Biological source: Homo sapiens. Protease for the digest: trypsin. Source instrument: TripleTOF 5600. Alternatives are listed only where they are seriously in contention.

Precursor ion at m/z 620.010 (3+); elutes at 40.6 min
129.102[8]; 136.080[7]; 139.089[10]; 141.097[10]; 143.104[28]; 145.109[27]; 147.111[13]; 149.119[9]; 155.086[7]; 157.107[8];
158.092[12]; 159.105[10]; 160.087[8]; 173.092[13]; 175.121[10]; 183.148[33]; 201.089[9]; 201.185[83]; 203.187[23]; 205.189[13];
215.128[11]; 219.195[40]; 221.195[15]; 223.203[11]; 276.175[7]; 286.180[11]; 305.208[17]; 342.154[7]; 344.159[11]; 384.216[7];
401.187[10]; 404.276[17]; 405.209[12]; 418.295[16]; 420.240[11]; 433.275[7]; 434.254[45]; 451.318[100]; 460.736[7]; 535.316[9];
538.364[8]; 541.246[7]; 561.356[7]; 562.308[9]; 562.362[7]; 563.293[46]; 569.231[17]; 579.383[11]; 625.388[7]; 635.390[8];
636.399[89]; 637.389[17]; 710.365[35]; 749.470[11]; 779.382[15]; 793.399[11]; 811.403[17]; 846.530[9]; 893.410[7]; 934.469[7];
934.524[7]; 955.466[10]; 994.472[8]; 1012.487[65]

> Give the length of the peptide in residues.
12 residues in total.

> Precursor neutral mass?
(m/z − 1.00728) × 3 = 1857.008 Da.

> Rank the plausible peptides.
[iTRAQ8plex]-EEFTSGGPLGQK[iTRAQ8plex]
Assignment confidence: 99%

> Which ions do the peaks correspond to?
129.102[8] unknown; 136.080[7] unknown; 139.089[10] unknown; 141.097[10] unknown; 143.104[28] unknown; 145.109[27] unknown; 147.111[13] unknown; 149.119[9] unknown; 155.086[7] unknown; 157.107[8] unknown;
158.092[12] unknown; 159.105[10] unknown; 160.087[8] unknown; 173.092[13] unknown; 175.121[10] unknown; 183.148[33] unknown; 201.089[9] unknown; 201.185[83] unknown; 203.187[23] unknown; 205.189[13] unknown;
215.128[11] unknown; 219.195[40] unknown; 221.195[15] unknown; 223.203[11] unknown; 276.175[7] unknown; 286.180[11] unknown; 305.208[17] unknown; 342.154[7] unknown; 344.159[11] unknown; 384.216[7] unknown;
401.187[10] unknown; 404.276[17] unknown; 405.209[12] unknown; 418.295[16] unknown; 420.240[11] unknown; 433.275[7] unknown; 434.254[45] b1; 451.318[100] y1; 460.736[7] unknown; 535.316[9] unknown;
538.364[8] unknown; 541.246[7] unknown; 561.356[7] unknown; 562.308[9] unknown; 562.362[7] unknown; 563.293[46] b2; 569.231[17] unknown; 579.383[11] y2; 625.388[7] unknown; 635.390[8] unknown;
636.399[89] y3; 637.389[17] unknown; 710.365[35] b3; 749.470[11] y4; 779.382[15] unknown; 793.399[11] b4-H2O; 811.403[17] b4; 846.530[9] y5; 893.410[7] unknown; 934.469[7] unknown;
934.524[7] unknown; 955.466[10] b6; 994.472[8] b7-H2O; 1012.487[65] b7

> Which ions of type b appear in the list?
b1, b2, b3, b4, b6 and b7.

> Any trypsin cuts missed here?
None were missed.